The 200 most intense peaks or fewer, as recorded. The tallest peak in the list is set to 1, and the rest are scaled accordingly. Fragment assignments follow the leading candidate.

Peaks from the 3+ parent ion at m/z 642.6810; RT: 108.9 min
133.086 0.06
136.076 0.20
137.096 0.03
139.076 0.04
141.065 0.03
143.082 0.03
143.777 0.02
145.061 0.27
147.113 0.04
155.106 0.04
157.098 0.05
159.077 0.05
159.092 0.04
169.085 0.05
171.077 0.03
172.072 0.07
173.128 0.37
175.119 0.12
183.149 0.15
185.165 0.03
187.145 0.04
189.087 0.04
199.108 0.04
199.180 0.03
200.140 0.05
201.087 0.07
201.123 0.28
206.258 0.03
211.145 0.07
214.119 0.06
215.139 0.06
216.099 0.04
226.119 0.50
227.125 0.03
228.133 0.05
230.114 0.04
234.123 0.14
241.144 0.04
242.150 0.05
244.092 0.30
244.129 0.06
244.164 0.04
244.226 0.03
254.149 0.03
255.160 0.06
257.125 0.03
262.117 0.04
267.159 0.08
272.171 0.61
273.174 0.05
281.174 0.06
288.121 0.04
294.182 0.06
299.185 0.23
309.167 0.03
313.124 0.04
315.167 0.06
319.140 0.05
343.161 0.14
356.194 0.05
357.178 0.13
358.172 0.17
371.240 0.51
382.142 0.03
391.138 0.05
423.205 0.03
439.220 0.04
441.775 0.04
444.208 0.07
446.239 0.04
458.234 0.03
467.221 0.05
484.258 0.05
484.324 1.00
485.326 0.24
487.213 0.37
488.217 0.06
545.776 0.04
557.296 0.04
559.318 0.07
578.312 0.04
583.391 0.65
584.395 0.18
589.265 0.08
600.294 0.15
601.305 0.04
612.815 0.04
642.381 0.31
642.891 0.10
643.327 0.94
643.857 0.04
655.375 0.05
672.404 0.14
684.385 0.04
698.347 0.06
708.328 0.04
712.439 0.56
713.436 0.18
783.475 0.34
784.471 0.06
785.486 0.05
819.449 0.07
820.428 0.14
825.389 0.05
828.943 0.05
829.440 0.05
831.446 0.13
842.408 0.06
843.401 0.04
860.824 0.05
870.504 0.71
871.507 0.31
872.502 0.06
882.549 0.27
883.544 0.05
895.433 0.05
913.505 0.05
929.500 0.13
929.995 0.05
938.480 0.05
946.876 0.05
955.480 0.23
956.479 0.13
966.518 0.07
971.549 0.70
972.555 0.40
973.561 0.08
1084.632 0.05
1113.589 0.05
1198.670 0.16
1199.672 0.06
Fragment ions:
| m/z | ion |
|---|---|
| 175.119 | y1 +R |
| 272.171 | y2 +P |
| 371.240 | y3 +V |
| 484.324 | y4 +I |
| 583.391 | y5 +V |
| 712.439 | y6 +E |
| 783.475 | y7 +A |
| 870.504 | y8 +S |
| 971.549 | y9 +T |
| 1084.632 | y10 +L |
| 1198.670 | y11 +N |
| 145.061 | b1 +[+43.0058]-T |
| 244.129 | b2 +V |
| 358.172 | b3 +N |
| 487.213 | b4 +E |
| 600.294 | b5 +L |
| 842.408 | b7 +QN |
| 955.480 | b8 +L |
| 226.119 | b2-H2O |
| 141.065 | int. SA-H2O |
| 159.077 | int. SA |
| 171.077 | int. TS-H2O |
| 187.145 | int. LT-CO |
| 189.087 | int. TS |
| 200.140 | int. NL-CO |
| 201.087 | int. AE |
| 214.119 | int. VN |
| 215.139 | int. LT |
| 216.099 | int. NE-CO |
| 228.133 | int. NL |
| 242.150 | int. LQ |
| 244.092 | int. NE |
| 288.121 | int. SAE |
| 343.161 | int. VNE |
| 356.194 | int. LQN |
| 357.178 | int. NEL |
| 273.174 | y2 M+1 |
| 485.326 | y4 M+1 |
| 488.217 | b4 M+1 |
| 584.395 | y5 M+1 |
| 713.436 | y6 M+1 |
| 871.507 | y8 M+1 |
| 956.479 | b8 M+1 |
| 972.555 | y9 M+1 |
| 973.561 | y9 M+2 |
| 1199.672 | y11 M+1 |
Likeliest peptide: [+43.0058]-TVNELQNLTSAEVIVPR (prob. 0.99)
Mods: carbamylation on the N-terminus
Calculated monoisotopic mass: 1925.0218 Da
Mass error: -0.3 ppm
Explained intensity: 60%
Cleavages seen: 16 of 16
Precursor neutral mass: 1925.021 Da
Residues whose order the peaks leave open: none

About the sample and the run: Material from Homo sapiens was analysed. Peptides were generated by digestion with trypsin. Fragmentation technique: HCD.